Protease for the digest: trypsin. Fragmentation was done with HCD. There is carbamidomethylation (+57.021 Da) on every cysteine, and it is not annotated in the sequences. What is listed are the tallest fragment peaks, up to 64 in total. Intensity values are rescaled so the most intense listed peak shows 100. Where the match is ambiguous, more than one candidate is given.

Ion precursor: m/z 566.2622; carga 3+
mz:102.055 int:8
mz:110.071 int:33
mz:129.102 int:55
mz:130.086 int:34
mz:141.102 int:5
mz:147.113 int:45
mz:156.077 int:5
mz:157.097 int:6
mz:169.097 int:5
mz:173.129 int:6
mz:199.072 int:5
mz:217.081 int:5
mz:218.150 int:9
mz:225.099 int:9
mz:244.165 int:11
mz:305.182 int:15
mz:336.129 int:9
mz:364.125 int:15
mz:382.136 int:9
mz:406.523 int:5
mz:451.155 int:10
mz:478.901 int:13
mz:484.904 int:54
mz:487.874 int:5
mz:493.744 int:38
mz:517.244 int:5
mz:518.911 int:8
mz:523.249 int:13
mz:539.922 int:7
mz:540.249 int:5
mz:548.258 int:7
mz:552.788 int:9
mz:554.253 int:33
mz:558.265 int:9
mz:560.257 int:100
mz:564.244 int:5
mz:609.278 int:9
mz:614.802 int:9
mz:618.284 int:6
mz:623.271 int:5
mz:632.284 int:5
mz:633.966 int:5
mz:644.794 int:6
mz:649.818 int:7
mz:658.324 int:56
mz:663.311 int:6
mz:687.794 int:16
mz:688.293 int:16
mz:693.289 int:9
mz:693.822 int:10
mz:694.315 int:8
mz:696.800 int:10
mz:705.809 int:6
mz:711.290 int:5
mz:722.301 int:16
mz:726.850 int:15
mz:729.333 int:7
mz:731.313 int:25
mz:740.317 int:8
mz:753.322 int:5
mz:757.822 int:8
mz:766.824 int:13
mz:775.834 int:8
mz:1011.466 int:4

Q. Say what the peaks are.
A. [(147.113, "y1 +K"), (218.150, "y2 +A"), (305.182, "y3 +S"), (493.744, "y8^2+"), (558.265, "y9^2+ +E"), (614.802, "y10^2+ +L"), (658.324, "y11^2+ +S"), (726.850, "y12^2+ +H"), (484.904, "y12^3+"), (523.249, "y13^3+ +D"), (382.136, "b3 +EDH"), (711.290, "b6 +SLE"), (632.284, "b10^2+"), (696.800, "b11^2+ +E"), (740.317, "b12^2+ +S"), (775.834, "b13^2+ +A"), (129.102, "y1-18"), (130.086, "y1-17"), (364.125, "b3-18"), (451.155, "b4-18"), (564.244, "b5-18"), (693.289, "b6-18"), (623.271, "b10-18^2+"), (687.794, "b11-18^2+"), (688.293, "b11-17^2+"), (731.313, "b12-18^2+"), (766.824, "b13-18^2+"), (102.055, "a1"), (217.081, "a2"), (560.257, "p-18^3+"), (225.099, "int. HS"), (110.071, "immonium H")]

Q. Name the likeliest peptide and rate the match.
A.
1. EDHSLEHRCVESAK: 99%